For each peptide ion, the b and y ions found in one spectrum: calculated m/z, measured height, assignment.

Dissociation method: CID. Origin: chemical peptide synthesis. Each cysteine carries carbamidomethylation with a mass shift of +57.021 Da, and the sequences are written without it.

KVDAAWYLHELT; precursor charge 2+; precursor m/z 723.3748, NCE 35
343.198 3 b3+
362.192 3 y3+
414.235 2 b4+
485.272 4 b5+
499.251 7 y4+
542.782 16 b9++
607.304 79 b10++
612.335 4 y5+
663.846 100 b11++
671.351 8 b6+
775.398 7 y6+
834.414 6 b7+
947.499 13 b8+
961.478 7 y7+
1032.515 4 y8+
1084.557 8 b9+
1103.552 4 y9+
1213.600 3 b10+
1218.579 5 y10+
1317.647 4 y11+

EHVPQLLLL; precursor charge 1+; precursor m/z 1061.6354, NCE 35
366.177 3 b3+
591.289 1 b5+
696.465 100 y6+
704.373 12 b6+
795.534 16 y7+
817.457 48 b7+
930.541 89 b8+
932.593 3 y8+

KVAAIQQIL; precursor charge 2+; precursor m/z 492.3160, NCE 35
228.171 2 b2+
242.168 2 b5++
245.186 10 y2+
299.208 6 b3+
306.197 2 b6++
370.245 35 b4+
373.245 9 y3+
426.769 68 b8++
483.329 100 b5+
501.303 22 y4+
611.388 14 b6+
614.387 7 y5+
685.424 6 y6+
739.446 30 b7+
756.461 3 y7+
852.530 20 b8+
855.530 1 y8+

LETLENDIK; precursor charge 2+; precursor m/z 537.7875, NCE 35
243.134 38 b2+
260.197 16 y2+
344.182 9 b3+
416.724 7 y7++
457.266 4 b4+
481.245 7 y8++
489.267 9 y4+
586.308 4 b5+
618.309 20 y5+
731.393 13 y6+
815.378 11 b7+
832.441 100 y7+
928.462 4 b8+
961.484 4 y8+

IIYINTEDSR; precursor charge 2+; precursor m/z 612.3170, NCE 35
227.175 18 b2+
262.151 11 y2+
377.178 4 y3+
390.239 21 b3+
499.233 32 y8++
503.323 12 b4+
506.221 6 y4+
555.775 4 y9++
607.268 1 y5+
617.366 1 b5+
718.413 3 b6+
721.311 47 y6+
834.395 29 y7+
847.456 2 b7+
962.483 8 b8+
997.458 100 y8+
1110.543 2 y9+

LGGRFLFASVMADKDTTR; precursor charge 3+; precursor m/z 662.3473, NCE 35
276.167 2 y2+
310.672 13 y5++
368.185 6 y6++
377.214 32 y3+
384.235 3 b4+
396.232 2 b7++
403.704 10 y7++
431.750 4 b8++
469.224 22 y8++
475.266 9 b9++
492.241 33 y4+
518.758 8 y9++
524.801 5 b10++
531.304 11 b5+
562.274 15 y10++
590.321 5 b11++
597.793 6 y11++
620.336 31 y5+
625.839 4 b12++
644.388 46 b6+
671.327 7 y12++
683.353 2 b13++
727.869 5 y13++
735.363 47 y6+
747.400 6 b14++
791.456 12 b7+
801.403 7 y14++
804.914 67 b15++
806.400 100 y7+
855.438 3 b16++
862.493 18 b8+
879.454 3 y15++
905.961 6 b17++
907.965 2 y16++
936.475 5 y17++
937.441 64 y8+
949.525 26 b9+
1036.509 6 y9+
1048.594 32 b10+
1123.541 5 y10+
1179.634 9 b11+
1194.578 1 y11+
1250.671 4 b12+
1365.698 8 b13+

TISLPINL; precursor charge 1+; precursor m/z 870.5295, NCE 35
456.282 100 y4+
512.308 1 b5+
569.366 9 y5+
625.392 5 b6+
656.398 14 y6+
739.435 6 b7+

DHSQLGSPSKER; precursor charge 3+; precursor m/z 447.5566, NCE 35
175.119 9 y1+
216.632 4 y3++
253.093 36 b2+
304.162 2 y2+
308.674 47 y5++
340.125 9 b3+
352.190 9 y6++
363.164 4 b7++
380.701 7 y7++
411.691 7 b8++
432.257 20 y3+
437.243 11 y8++
468.184 4 b4+
501.272 13 y9++
519.289 13 y4+
544.788 100 y10++
581.268 7 b5+
583.775 7 b11++
613.318 2 y11++
616.341 27 y5+
638.289 7 b6+
703.373 4 y6+
725.321 9 b7+
760.395 4 y7+